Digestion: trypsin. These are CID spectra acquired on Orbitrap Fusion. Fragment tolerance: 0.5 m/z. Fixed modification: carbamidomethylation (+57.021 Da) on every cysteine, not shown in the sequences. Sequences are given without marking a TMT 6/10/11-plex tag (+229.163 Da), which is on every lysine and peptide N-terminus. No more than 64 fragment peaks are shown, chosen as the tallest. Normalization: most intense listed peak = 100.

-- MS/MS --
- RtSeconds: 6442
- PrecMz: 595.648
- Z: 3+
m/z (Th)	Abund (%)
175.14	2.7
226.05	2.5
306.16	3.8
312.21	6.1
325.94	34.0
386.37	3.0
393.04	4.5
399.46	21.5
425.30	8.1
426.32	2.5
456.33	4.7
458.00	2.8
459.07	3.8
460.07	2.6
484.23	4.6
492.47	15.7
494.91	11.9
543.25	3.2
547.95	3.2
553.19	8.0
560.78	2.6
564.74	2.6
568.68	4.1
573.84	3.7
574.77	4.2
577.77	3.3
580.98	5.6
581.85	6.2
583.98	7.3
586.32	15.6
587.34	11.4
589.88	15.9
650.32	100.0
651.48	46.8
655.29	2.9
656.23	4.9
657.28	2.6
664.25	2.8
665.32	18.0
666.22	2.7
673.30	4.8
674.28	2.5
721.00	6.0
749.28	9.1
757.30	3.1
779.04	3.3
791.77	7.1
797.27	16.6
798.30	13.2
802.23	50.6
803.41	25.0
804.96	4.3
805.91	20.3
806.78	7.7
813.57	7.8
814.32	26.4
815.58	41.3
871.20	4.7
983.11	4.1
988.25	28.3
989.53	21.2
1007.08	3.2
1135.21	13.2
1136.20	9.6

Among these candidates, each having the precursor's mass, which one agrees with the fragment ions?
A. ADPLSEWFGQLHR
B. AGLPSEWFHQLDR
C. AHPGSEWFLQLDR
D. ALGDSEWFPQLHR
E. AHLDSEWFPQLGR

D, sequence ALGDSEWFPQLHR. Looking at matched b and y ions, we get 7 for A, 5 for B, 4 for C, 16 for D and 6 for E.

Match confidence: 0.99
Explained peaks:
* 175.14 = y1+
* 312.21 = y2+
* 425.30 = y3+
* 553.19 = y4+
* 650.32 = y5+
* 325.94 = y5++
* 797.27 = y6+
* 399.46 = y6++
* 492.47 = y7++
* 586.32 = b4+
* 673.30 = b5+
* 802.23 = b6+
* 988.25 = b7+
* 494.91 = b7++
* 1135.21 = b8+
* 805.91 = b12++
* 655.29 = b5-H2O+
* 589.88 = prec-H2O+++
* 426.32 = y3+ isotope
* 651.48 = y5+ isotope
* 674.28 = b5+ isotope
* 803.41 = b6+ isotope
* 1136.20 = b8+ isotope